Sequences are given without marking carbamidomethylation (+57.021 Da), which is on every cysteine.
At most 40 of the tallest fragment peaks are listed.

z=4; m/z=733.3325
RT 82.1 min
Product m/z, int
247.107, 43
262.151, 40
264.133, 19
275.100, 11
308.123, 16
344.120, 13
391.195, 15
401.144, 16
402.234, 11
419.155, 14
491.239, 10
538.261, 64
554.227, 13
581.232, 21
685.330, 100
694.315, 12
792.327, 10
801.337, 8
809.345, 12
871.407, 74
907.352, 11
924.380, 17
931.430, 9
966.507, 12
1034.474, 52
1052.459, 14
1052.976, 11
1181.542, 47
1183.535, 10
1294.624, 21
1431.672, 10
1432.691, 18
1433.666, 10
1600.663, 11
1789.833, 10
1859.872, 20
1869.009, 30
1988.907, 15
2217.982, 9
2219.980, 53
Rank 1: QYSGYLDDEANDKHLFYWFFESR (high)
Modified residues: none
Precursor error: +0.9 ppm
Matched intensity: 64%
From protein: Carboxypeptidase (SMACR_01911, A0A8S8ZX07)
Location: 151-173
Interpreted peaks: y2 (262.151); a2 (264.133); b2-NH3 (275.100); int(YSG) (308.123); y3 (391.195); b4-NH3 (419.155); y4 (538.261); b5-H2O (581.232); y5 (685.330); b6-H2O (694.315); b7-H2O (809.345); y6 (871.407); b8-H2O (924.380); y7 (1034.474); y8 (1181.542); y9 (1294.624); y10 (1431.672); y14 (1859.872); y15 (1988.907)

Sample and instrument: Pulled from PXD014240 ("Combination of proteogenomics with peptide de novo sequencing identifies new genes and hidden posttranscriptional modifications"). Species of origin: Sordaria macrospora. Experimental condition: strain: R19027 (wild type); genotype: wild type; genome: PRJNA391581; material: mycelium; time: 7 days; medium: BMM liquid medium; method: trypsin digestion, pH 8. enzyme=trypsin.